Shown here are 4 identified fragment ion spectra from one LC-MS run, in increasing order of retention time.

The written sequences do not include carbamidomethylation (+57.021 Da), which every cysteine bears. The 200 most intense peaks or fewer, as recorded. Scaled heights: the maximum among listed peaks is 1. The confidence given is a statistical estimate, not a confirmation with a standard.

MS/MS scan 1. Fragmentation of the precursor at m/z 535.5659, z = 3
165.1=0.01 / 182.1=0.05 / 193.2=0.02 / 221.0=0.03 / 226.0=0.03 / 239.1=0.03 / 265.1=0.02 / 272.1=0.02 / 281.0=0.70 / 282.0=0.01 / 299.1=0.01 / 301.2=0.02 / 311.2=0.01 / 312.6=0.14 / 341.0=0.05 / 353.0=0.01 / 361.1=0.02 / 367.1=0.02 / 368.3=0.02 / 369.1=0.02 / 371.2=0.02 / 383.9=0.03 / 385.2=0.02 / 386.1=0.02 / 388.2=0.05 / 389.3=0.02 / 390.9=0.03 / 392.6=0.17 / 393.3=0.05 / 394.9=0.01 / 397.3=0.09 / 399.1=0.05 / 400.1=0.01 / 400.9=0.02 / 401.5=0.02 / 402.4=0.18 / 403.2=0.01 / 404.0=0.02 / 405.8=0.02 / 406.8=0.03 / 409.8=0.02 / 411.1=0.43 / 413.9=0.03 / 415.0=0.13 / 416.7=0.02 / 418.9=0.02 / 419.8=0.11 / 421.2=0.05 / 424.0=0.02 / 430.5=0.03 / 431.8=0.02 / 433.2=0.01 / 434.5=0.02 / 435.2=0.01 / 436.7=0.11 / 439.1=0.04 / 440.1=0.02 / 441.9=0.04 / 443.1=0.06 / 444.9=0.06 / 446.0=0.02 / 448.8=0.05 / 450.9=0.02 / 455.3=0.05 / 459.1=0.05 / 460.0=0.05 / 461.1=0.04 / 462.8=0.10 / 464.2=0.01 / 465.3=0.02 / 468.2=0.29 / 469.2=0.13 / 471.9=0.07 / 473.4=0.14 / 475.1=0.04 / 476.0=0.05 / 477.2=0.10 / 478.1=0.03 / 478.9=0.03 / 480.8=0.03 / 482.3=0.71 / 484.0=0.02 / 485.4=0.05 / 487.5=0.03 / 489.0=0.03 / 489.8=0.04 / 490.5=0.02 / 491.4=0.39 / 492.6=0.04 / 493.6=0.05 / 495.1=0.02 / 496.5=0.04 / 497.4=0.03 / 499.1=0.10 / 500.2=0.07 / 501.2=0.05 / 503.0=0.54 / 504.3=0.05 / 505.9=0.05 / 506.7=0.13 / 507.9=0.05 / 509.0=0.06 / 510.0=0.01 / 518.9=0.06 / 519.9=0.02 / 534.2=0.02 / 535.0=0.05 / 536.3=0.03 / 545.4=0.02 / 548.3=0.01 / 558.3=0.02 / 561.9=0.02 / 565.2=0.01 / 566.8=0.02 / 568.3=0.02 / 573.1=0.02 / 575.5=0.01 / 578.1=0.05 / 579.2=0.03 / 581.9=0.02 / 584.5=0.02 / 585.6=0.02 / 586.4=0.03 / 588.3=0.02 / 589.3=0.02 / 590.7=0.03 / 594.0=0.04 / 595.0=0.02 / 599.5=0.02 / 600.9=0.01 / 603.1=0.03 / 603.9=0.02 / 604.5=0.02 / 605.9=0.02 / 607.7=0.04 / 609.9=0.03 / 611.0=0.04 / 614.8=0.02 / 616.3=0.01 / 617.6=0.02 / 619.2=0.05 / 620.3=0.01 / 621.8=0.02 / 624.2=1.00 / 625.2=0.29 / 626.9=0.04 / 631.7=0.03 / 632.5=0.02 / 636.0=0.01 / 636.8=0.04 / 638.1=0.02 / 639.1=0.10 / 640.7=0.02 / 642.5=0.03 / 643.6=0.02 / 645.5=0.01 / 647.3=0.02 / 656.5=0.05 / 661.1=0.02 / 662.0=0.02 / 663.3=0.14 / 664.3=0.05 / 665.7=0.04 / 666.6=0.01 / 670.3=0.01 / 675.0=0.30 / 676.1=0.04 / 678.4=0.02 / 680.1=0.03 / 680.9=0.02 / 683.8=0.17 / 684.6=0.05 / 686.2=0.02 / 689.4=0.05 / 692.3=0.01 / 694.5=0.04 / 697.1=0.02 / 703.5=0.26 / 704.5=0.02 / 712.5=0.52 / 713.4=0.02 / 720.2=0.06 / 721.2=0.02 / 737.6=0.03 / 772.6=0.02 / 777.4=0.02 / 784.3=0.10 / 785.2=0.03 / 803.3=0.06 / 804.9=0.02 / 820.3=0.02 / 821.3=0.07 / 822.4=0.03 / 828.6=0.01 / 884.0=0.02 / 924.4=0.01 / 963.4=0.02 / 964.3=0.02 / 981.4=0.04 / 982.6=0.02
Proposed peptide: DRYVEGTCPKCGY (confidence 99%)
Molecular formula: C67H101N19O23S2; Monoisotopic mass: 1603.6759 Da; Taxon: Schizosaccharomyces pombe
Fragment annotation:
ion	m/z
y_1	182.1
y_2	239.1
b_2	272.1
y_5++	312.6
y_6++	392.6
b_7-H2O++	402.4
b_7++	411.1
y_8-H2O++	462.8
b_8-H2O++	482.3
b_8++	491.4
y_5	624.2
y_5 M+1	625.2
b_5	663.3
b_5 M+1	664.3
b_11-H2O++	675.0
b_11++	683.8
b_12-H2O++	703.5
b_12++	712.5
y_6	784.3
y_6 M+1	785.2
b_7	821.3
b_7 M+1	822.4
b_8	981.4
b_8 M+1	982.6

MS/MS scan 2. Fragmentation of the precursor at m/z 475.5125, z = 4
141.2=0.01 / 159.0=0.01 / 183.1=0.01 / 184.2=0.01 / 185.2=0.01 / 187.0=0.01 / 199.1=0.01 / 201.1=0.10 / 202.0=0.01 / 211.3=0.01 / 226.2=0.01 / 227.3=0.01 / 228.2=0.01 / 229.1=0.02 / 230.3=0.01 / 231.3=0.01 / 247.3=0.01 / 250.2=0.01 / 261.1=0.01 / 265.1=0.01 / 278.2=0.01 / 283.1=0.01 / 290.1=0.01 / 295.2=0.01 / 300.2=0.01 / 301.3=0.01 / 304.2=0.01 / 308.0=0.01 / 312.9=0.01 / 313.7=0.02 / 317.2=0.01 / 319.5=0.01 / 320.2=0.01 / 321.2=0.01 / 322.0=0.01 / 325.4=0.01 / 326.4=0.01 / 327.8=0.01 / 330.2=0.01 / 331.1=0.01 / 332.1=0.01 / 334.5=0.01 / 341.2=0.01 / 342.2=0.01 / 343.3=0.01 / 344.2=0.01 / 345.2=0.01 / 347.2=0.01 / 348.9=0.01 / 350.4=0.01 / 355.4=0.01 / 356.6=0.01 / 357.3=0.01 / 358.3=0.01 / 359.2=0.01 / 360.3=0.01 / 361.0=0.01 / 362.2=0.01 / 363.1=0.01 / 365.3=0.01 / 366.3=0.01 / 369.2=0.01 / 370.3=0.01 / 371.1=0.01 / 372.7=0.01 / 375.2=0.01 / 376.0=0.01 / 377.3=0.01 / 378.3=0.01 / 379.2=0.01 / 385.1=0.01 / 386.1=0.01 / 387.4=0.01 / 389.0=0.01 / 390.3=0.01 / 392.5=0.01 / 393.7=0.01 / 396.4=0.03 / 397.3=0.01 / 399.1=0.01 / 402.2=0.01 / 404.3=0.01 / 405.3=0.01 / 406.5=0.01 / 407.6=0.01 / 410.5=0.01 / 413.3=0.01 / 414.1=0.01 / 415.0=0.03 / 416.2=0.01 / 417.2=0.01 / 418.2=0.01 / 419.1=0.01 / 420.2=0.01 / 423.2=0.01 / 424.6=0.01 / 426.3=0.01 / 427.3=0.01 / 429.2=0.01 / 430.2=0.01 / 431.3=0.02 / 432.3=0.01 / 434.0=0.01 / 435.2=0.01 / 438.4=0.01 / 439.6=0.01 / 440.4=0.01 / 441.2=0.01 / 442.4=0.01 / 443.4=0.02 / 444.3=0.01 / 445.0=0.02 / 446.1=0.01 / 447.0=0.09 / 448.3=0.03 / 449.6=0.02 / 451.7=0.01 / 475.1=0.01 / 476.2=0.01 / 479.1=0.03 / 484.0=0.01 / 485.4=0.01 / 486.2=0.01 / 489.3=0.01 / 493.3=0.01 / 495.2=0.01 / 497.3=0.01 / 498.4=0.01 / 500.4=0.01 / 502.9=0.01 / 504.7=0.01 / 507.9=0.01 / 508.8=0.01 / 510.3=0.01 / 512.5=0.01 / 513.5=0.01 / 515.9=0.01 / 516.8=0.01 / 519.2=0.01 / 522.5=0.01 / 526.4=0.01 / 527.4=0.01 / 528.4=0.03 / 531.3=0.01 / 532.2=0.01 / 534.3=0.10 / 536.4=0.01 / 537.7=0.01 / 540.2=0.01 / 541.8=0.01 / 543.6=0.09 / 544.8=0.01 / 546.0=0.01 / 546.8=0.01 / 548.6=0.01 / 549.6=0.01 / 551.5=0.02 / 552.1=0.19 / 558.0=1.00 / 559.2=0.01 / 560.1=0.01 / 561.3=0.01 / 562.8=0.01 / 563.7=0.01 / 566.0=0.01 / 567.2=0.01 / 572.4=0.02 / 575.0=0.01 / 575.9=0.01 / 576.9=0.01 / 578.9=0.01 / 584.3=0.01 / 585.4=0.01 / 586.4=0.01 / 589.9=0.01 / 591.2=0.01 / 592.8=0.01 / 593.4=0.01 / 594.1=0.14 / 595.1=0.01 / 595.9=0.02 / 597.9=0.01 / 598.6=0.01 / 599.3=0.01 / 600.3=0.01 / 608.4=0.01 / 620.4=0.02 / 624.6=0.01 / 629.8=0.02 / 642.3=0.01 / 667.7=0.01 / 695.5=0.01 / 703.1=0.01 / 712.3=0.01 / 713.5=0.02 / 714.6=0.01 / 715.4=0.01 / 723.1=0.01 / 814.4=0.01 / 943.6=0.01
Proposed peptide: DLARWATEQVKRQARA (confidence 99%)
Molecular formula: C81H135N29O24; Monoisotopic mass: 1898.0235 Da; Taxon: Schizosaccharomyces pombe
Fragment annotation:
ion	m/z
a_2	201.1
y_10+++	396.4
y_7++	415.0
y_8++	479.1
y_13+++ or y_9-H2O++	534.3
y_9++	543.6
y_14+++	558.0
y_10++	594.1
y_11++	629.8

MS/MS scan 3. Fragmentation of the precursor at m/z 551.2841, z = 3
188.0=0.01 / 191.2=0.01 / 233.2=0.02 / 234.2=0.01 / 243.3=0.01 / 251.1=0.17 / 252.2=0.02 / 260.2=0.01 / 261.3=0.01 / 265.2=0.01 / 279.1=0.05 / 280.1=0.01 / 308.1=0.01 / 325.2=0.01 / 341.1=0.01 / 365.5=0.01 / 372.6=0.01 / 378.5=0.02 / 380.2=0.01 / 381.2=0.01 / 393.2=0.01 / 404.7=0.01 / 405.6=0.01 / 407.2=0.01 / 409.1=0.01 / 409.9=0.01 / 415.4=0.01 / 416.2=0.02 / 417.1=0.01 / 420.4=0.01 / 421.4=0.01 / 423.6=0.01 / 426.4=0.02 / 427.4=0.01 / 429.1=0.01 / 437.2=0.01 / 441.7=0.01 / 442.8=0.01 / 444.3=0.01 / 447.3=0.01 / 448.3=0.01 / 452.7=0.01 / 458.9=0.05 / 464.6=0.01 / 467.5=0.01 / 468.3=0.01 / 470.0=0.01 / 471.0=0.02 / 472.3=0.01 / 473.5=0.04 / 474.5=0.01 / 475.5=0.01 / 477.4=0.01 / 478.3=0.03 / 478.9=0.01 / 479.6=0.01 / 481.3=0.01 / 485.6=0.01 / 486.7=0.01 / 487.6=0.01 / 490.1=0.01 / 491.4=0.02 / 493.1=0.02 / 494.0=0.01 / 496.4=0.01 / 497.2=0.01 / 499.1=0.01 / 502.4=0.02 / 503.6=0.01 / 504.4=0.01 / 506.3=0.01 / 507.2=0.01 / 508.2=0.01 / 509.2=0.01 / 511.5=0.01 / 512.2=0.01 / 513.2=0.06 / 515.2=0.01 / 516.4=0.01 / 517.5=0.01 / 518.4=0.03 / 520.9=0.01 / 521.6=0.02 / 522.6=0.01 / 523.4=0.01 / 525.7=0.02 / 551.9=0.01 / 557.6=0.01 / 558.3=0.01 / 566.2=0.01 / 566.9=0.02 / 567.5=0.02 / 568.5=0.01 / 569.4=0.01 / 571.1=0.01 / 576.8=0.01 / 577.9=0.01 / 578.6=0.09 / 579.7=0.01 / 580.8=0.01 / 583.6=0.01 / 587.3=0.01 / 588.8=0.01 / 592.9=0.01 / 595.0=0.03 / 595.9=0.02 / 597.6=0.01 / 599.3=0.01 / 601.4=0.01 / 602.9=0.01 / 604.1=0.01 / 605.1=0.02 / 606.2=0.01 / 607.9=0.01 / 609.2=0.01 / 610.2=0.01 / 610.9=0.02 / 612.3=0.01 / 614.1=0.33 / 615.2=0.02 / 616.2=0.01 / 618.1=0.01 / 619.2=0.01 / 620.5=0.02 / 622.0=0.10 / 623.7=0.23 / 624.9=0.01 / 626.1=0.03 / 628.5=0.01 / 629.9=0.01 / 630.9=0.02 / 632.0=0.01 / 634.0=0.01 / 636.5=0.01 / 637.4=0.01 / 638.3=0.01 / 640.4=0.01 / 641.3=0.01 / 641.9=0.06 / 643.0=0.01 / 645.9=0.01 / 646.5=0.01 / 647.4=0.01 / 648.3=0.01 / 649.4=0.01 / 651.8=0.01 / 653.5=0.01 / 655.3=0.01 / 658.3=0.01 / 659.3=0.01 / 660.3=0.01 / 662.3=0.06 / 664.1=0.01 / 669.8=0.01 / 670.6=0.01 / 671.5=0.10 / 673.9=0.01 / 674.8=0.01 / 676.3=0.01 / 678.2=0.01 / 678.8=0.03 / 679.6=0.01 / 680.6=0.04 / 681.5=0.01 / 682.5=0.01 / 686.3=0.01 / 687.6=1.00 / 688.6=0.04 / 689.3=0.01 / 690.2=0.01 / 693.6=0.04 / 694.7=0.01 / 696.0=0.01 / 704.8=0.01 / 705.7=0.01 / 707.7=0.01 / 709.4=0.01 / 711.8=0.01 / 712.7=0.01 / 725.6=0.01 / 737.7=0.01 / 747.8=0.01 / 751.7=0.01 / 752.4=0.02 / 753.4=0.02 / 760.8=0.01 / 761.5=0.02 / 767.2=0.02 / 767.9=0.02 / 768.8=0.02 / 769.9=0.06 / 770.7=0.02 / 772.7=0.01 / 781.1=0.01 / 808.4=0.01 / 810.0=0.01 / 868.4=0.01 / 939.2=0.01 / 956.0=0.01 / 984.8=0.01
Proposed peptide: DYFAAEFKEKYKI (confidence 99%)
Molecular formula: C80H114N16O22; Monoisotopic mass: 1650.8294 Da; Taxon: Schizosaccharomyces pombe
Fragment annotation:
ion	m/z
a_2	251.1
b_2	279.1
y_12+++	513.2
y_9++	578.6
y_10++	614.1
y_5	680.6
y_5 M+1	681.5
y_11++	687.6

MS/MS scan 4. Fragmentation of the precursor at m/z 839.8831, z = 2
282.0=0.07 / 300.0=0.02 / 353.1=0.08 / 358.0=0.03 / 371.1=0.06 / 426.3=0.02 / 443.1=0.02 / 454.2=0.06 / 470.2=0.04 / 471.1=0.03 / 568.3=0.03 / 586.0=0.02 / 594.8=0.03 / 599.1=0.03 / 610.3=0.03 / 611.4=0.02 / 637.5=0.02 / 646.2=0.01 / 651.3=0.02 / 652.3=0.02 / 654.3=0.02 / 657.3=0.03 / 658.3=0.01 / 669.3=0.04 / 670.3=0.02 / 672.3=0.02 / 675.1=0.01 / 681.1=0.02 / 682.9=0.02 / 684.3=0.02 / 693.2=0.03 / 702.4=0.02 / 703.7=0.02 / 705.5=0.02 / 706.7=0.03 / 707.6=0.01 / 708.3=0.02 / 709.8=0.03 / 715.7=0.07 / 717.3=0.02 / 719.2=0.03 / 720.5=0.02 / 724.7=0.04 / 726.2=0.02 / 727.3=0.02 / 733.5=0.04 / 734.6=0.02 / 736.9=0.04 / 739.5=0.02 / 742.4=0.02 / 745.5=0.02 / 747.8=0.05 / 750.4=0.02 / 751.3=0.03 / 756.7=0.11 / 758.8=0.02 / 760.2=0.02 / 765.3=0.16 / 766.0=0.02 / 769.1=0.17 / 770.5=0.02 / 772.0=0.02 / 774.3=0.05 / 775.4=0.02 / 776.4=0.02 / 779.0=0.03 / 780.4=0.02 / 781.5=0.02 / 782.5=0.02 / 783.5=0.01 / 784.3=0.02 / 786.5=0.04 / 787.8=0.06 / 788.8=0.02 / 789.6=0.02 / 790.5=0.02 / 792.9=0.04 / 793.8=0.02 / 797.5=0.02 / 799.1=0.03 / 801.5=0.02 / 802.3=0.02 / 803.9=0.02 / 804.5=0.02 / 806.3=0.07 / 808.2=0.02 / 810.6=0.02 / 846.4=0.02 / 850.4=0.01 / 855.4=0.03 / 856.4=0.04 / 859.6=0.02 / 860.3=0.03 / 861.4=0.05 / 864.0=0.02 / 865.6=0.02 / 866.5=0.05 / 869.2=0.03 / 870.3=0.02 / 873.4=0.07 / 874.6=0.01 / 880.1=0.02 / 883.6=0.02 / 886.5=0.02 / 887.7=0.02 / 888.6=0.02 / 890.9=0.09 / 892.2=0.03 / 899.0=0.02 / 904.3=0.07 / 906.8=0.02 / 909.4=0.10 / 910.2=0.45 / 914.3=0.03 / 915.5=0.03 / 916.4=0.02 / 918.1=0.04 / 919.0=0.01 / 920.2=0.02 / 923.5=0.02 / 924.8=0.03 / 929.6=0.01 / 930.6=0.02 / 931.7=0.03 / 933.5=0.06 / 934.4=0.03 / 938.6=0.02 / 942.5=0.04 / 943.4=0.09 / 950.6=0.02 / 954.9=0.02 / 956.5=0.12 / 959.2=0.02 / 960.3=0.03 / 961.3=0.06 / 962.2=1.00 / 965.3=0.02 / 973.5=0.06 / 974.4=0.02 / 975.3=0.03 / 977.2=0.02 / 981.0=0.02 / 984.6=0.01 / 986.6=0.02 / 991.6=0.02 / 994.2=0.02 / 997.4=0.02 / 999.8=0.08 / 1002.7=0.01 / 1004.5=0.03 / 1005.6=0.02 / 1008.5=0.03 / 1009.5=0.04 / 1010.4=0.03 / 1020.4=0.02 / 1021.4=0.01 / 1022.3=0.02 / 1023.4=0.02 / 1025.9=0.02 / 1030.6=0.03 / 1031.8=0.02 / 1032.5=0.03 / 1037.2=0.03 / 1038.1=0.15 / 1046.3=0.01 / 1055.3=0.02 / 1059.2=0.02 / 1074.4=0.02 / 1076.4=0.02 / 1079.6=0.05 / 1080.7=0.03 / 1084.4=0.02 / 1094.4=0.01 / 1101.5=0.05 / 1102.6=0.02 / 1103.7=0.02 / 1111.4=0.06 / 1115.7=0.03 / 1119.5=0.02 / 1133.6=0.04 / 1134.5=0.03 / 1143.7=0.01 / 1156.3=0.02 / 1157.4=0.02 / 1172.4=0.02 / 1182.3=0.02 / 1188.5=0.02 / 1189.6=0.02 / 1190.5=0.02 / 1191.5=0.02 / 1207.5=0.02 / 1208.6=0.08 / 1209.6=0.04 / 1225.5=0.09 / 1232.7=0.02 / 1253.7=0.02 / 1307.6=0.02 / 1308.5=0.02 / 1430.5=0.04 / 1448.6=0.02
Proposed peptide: DQPINTGFSNGDDSVL (confidence 90%)
Molecular formula: C70H107N19O29; Monoisotopic mass: 1677.7482 Da; Taxon: Schizosaccharomyces pombe
Fragment annotation:
ion	m/z
b_4	454.2
b_5	568.3
b_6-NH3	652.3
b_6	669.3
b_6 M+1	670.3
b_7-H2O	708.3
y_7	719.2
y_8	806.3
b_8-H2O	855.4
b_8-NH3	856.4
b_8	873.4
b_9-H2O	942.5
b_9-NH3	943.4
b_9	960.3
y_11	1111.4
y_12-NH3	1208.6
y_12-NH3 M+1	1209.6
y_12	1225.5
b_14-H2O	1430.5

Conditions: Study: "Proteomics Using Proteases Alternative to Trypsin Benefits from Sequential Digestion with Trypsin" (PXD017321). The sample was taken from Schizosaccharomyces pombe OY26. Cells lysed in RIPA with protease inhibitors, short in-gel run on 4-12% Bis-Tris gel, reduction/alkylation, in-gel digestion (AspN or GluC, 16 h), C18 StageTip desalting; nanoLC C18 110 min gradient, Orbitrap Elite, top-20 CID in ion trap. The sample: strain: oy26; material: whole cell lysate; extract: in-gel digest with AspN. Digestion enzyme: Asp-N. Acquisition: CID on LTQ Orbitrap Elite. Expect fragment mass errors of up to 0.5 m/z.